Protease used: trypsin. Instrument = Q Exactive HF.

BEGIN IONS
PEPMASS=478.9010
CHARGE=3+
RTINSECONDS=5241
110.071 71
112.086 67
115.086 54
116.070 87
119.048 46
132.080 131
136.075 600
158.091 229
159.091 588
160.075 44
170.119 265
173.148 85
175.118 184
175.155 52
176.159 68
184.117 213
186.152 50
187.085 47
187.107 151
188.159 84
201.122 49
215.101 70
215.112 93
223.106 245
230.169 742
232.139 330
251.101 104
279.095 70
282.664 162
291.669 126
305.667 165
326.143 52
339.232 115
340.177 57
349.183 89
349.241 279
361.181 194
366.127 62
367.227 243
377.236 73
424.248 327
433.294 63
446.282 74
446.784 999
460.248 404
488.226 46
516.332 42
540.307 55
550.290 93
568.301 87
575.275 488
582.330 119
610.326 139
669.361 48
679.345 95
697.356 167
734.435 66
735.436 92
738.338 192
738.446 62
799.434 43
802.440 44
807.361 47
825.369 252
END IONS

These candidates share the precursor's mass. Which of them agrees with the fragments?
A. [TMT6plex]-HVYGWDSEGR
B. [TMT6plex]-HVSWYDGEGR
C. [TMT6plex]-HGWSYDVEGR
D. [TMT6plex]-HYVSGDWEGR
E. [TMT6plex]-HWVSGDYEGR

Answer: C

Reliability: 99%
Assignments: H immonium (110.071) | R-NH3 immonium (112.086) | Y immonium (136.075) | y1-NH3 (158.091) | W immonium (159.091) | y1 (175.118) | b1 2+ (184.117) | int DV-CO (187.107) | int DV (215.101) | y2-NH3 (215.112) | int SY-CO (223.106) | cleaved tag (230.169) | y2 (232.139) | int SY (251.101) | int YD (279.095) | b3 2+ (305.667) | a1 (339.232) | b4-H2O 2+ (340.177) | b4 2+ (349.183) | y3 (361.181) | int SYD (366.127) | b1 (367.227) | b2 (424.248) | y4 (460.248) | b6 2+ (488.226) | y5 (575.275) | a3 (582.330) | b3 (610.326) | a4 (669.361) | b4-H2O (679.345) | b4 (697.356) | y6 (738.338) | y7-H2O (807.361) | y7 (825.369)